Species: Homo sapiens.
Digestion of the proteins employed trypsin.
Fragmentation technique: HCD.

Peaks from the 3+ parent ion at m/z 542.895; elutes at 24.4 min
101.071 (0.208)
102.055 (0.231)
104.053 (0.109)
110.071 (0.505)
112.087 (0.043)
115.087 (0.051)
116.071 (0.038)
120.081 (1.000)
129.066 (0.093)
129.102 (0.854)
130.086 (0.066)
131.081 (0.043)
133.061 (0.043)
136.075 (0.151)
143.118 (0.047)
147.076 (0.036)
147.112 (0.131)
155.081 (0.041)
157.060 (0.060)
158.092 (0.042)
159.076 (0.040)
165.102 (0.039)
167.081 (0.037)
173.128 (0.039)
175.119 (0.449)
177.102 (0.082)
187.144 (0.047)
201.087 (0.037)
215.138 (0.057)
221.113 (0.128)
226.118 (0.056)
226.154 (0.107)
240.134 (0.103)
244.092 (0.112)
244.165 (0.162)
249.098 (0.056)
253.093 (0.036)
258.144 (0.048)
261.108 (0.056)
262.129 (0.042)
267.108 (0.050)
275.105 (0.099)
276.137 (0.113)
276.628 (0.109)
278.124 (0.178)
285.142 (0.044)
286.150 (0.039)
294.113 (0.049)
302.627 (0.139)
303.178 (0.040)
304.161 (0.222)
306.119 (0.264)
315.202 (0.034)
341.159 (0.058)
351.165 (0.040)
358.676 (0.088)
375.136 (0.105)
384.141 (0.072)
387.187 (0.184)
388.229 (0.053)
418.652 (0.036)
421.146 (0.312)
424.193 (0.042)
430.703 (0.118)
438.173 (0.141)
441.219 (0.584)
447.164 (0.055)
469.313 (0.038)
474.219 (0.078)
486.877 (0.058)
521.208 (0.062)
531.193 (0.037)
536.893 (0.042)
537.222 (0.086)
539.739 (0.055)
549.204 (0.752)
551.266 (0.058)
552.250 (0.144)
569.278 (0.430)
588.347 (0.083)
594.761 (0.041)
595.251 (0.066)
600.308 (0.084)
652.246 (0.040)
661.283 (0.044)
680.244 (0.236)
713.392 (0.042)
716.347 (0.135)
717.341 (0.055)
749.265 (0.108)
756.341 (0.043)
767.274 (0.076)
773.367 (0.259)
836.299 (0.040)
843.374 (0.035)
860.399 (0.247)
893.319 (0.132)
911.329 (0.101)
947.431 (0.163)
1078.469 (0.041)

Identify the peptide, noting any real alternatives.
#1 [-17.0265]-QGHDQMSSGFQHER (0.99)

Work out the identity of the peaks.
175.12 (y1); 304.16 (y2); 441.22 (y3); 221.11 (y3^2); 569.28 (y4); 285.14 (y4^2); 716.35 (y5); 358.68 (y5^2); 773.37 (y6); 387.19 (y6^2); 860.40 (y7); 430.70 (y7^2); 947.43 (y8); 474.22 (y8^2); 1078.47 (y9); 539.74 (y9^2); 661.28 (y11^2); 486.88 (y12^3); 306.12 (b3); 421.15 (b4); 549.20 (b5); 275.11 (b5^2); 680.24 (b6); 767.27 (b7); 384.14 (b7^2); 911.33 (b9); 158.09 (y1-NH3); 286.15 (y2-H2O); 424.19 (y3-NH3); 551.27 (y4-H2O); 552.25 (y4-NH3); 276.14 (y4-H2O^2); 276.63 (y4-NH3^2); 756.34 (y6-NH3); 843.37 (y7-NH3); 594.76 (y10-H2O^2); 595.25 (y10-NH3^2); 531.19 (b5-H2O); 749.27 (b7-H2O); 375.14 (b7-H2O^2); 836.30 (b8-H2O); 418.65 (b8-H2O^2); 893.32 (b9-H2O); 447.16 (b9-H2O^2); 278.12 (a3); 521.21 (a5); 652.25 (a6); 536.89 (precursor-H2O^3); 537.22 (precursor-NH3^3); 244.09 (internal-DQ); 249.10 (internal-HE-H2O); 253.09 (internal-HD); 267.11 (internal-HE); 438.17 (internal-GHDQ); 101.07 (Imm-Q); 102.06 (Imm-E); 104.05 (Imm-M); 110.07 (Imm-H); 112.09 (Imm-R-NH3); 120.08 (Imm-F)